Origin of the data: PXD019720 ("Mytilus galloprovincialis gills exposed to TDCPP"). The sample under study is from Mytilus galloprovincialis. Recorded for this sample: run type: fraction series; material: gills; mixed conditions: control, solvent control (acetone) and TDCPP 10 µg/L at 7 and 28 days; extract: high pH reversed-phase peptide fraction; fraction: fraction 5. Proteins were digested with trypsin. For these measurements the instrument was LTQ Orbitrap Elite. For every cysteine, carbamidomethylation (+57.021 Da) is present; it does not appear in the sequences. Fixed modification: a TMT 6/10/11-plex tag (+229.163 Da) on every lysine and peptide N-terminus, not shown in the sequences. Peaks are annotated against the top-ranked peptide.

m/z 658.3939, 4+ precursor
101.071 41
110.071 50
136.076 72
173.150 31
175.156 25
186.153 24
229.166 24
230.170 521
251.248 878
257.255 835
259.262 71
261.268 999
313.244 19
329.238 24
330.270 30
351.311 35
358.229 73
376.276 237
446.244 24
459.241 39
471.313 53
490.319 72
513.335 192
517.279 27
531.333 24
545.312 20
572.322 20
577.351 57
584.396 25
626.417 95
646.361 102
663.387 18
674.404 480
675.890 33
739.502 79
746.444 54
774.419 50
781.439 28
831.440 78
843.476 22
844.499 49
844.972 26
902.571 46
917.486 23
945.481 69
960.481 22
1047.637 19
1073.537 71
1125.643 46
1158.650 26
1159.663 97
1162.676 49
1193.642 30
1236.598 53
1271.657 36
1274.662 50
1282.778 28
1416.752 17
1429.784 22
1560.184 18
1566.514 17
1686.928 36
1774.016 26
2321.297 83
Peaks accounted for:
y1+ +K: 376.276
y2+ +N: 490.319
y3+ +S: 577.351
y4+ +P: 674.404
b1+ +Q: 358.229
b2+ +L: 471.313
b3+ +I: 584.396
b8+: 1429.784
imm. Q: 101.071
cleaved tag: 230.170
Ranking: {"QLIKDEEDKGIPSNK": "almost certain, 99%"}
Modifications: only the fixed ones; Formula: C105[13C]16H204N24[15N]4O35; Theoretical neutral mass: 2629.5462 Da; Matched intensity: 24%; Cleavages seen: 8 of 14; From protein: palmitoyl-protein hydrolase (MGAL_10B026947, A0A8B6FV51); Residues: 757-771; Residues the ladder does not order: K4-D8, K9-I11